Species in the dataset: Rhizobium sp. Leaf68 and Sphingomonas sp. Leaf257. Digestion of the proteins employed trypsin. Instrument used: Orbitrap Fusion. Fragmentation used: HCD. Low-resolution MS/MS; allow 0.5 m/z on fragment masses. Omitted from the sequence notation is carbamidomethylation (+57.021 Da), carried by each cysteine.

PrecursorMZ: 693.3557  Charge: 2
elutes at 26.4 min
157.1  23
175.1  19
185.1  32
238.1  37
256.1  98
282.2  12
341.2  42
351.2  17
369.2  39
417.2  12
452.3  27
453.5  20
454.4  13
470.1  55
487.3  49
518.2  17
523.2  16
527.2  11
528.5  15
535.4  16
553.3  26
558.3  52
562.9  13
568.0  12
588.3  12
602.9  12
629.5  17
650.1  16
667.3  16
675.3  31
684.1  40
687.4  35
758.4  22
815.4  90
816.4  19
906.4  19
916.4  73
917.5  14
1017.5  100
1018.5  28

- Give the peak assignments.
  - 487.3: y4
- 558.3: y5 +A
- 687.4: y6 +E
- 758.4: y7 +A
- 815.4: y8 +G
- 916.4: y9 +T
- 1017.5: y10 +T
- 650.1: y13^2 +PAL
- 185.1: b2 +SP
- 256.1: b3 +A
- 369.2: b4 +L
- 238.1: b3-H2O
- 351.2: b4-H2O
- 452.3: b5-H2O
- 553.3: b6-H2O
- 157.1: a2
- 341.2: a4
- 684.1: p-H2O^2
- 816.4: y8 isotope
- 917.5: y9 isotope
- 1018.5: y10 isotope

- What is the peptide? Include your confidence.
  SPALTTGAEAPSRQ
Probability correct: 99%
Lower-ranked matches: -

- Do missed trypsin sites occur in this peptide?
  Yes, 1: after R13.

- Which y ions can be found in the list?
  y4, y5, y6, y7, y8, y9, y10 and y13.